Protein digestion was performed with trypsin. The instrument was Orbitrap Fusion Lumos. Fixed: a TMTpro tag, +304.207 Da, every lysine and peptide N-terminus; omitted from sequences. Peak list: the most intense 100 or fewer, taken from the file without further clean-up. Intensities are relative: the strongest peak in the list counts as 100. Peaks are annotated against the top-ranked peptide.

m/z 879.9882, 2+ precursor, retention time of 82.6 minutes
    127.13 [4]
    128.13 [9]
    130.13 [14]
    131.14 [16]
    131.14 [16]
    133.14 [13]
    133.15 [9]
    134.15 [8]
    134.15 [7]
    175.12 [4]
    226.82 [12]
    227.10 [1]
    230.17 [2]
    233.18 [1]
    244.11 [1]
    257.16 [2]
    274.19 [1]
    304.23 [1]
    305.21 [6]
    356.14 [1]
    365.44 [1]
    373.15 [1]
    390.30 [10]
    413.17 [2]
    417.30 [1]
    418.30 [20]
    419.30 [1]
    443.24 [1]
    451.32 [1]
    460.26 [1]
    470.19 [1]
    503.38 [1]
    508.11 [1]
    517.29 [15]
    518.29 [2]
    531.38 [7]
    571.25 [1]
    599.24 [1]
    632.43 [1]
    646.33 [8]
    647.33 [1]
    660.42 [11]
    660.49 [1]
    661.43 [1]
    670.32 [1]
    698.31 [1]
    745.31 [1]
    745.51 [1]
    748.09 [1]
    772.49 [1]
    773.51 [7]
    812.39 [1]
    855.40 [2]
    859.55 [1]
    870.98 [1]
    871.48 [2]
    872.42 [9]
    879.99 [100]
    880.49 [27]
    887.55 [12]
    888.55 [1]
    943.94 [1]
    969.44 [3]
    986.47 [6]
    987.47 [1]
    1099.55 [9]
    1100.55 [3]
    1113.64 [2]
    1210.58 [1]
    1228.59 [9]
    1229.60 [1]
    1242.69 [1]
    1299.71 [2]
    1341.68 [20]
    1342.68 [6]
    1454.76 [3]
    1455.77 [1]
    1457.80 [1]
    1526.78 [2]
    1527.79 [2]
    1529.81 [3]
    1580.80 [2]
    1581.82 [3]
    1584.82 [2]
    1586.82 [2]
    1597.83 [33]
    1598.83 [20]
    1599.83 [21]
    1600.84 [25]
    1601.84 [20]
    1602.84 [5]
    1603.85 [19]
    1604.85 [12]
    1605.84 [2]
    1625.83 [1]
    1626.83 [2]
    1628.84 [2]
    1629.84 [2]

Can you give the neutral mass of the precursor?
The neutral mass is 1757.962 Da, from (m/z − 1.00728) × 2.

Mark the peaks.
{"175.12": "y1", "274.19": "y2", "460.26": "y3", "517.29": "y4", "646.33": "y5", "872.42": "y7", "986.47": "y8", "1099.55": "y9", "1228.59": "y10", "1341.68": "y11", "418.30": "b1", "531.38": "b2", "660.42": "b3", "773.51": "b4", "887.55": "b5", "1113.64": "b7", "1242.69": "b8", "1299.71": "b9", "257.16": "y2-NH3", "443.24": "y3-NH3", "855.40": "y7-NH3", "969.44": "y8-NH3", "1210.58": "y10-H2O", "390.30": "a1", "503.38": "a2", "632.43": "a3", "745.51": "a4", "859.55": "a5", "870.98": "precursor-H2O 2+", "871.48": "precursor-NH3 2+", "879.99": "precursor 2+", "227.10": "PE internal", "244.11": "GW internal", "356.14": "PEE internal", "373.15": "EGW internal", "413.17": "PEEG internal", "470.19": "NPEE internal", "599.24": "PEEGW internal", "698.31": "PEEGWV internal", "305.21": "intact tag", "127.13": "reporter", "128.13": "reporter", "130.13": "reporter", "131.14": "reporter", "131.14": "reporter", "133.14": "reporter", "133.15": "reporter", "134.15": "reporter", "134.15": "reporter", "419.30": "b1 13C", "518.29": "y4 13C", "647.33": "y5 13C", "661.43": "b3 13C", "880.49": "precursor 2+ 13C", "888.55": "b5 13C", "987.47": "y8 13C", "1100.55": "y9 13C", "1229.60": "y10 13C", "1342.68": "y11 13C"}

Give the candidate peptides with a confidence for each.
IIEINPEEGWVR [confident, 99%]

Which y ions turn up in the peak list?
y1, y2, y3, y4, y5, y7, y8, y9, y10 and y11.

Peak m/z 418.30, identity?
The ion at m/z 418.30 is b1, corresponding to the first residue (I), charge 1+.

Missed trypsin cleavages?
It has none.

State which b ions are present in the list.
b1, b2, b3, b4, b5, b7, b8 and b9.